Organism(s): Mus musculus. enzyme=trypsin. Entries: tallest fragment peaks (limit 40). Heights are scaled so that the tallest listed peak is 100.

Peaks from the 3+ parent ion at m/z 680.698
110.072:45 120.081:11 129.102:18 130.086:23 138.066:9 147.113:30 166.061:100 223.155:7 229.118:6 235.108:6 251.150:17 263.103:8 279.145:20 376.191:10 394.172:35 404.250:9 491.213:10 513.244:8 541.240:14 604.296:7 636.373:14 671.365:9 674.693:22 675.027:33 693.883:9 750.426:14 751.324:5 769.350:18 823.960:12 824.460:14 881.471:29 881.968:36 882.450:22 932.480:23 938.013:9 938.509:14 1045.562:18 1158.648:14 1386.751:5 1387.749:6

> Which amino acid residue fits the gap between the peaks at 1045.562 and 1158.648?
The match is leucine or isoleucine (L/I): gap 113.086, residue mass 113.084.

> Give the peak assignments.
147.113 -> y1; 404.250 -> y4; 932.480 -> y9; 1045.562 -> y10; 1158.648 -> y11; 636.373 -> y12 2+; 1386.751 -> y13; 693.883 -> y13 2+; 750.426 -> y14 2+; 823.960 -> y15 2+; 881.471 -> y16 2+; 938.013 -> y17 2+; 166.061 -> b1; 279.145 -> b2; 394.172 -> b3; 541.240 -> b4; 769.350 -> b6; 129.102 -> y1-H2O; 130.086 -> y1-NH3; 138.066 -> a1; 251.150 -> a2; 513.244 -> a4; 674.693 -> prec-H2O 3+; 675.027 -> prec-NH3 3+; 229.118 -> int LD; 235.108 -> int DF-CO; 263.103 -> int DF; 491.213 -> int DFLD; 110.072 -> immonium H; 120.081 -> immonium F; 824.460 -> y15 2+ 13C; 881.968 -> y16 2+ 13C; 938.509 -> y17 2+ 13C; 1387.749 -> y13 13C

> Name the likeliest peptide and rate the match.
[+27.9949]-HLDFLDILLGARDESGIK
Match probability: 0.90

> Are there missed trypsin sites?
1 altogether: after R12.